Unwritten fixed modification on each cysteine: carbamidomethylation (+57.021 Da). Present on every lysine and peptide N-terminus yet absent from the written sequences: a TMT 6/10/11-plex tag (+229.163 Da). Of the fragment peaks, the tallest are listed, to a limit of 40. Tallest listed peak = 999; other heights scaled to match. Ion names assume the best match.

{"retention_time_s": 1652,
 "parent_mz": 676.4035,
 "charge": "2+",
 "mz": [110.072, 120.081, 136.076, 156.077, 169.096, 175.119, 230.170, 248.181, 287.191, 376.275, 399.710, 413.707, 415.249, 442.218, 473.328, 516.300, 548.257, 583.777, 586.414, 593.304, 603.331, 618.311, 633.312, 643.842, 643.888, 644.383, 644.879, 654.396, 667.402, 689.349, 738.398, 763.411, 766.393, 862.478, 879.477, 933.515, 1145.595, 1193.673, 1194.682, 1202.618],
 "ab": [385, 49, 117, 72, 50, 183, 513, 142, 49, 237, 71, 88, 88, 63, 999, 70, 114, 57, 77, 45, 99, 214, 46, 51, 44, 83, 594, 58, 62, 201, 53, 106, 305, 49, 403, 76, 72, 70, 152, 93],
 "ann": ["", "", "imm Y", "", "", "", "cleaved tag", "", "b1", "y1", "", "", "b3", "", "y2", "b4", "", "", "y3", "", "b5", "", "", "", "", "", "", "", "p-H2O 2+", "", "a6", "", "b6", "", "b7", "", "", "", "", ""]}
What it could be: {"GGATSYIPK": "99%"}
Formula: C56[13C]8H104N12[15N]2O17 | Error: +0.9 ppm | Intensity explained: 49% | Bond coverage: 7 of 8 | Protein's organism: Oceanidesulfovibrio marinus | Order not fixed by the main ion series: G2-A3

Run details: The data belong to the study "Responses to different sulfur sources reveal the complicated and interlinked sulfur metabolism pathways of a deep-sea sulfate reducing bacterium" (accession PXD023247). The biological source of the sample is Oceanidesulfovibrio marinus. Recorded for this sample: run type: fraction series; strain: CS1; material: cells. Digest: trypsin. Instrument used: Q Exactive Plus. Fragmentation used: HCD.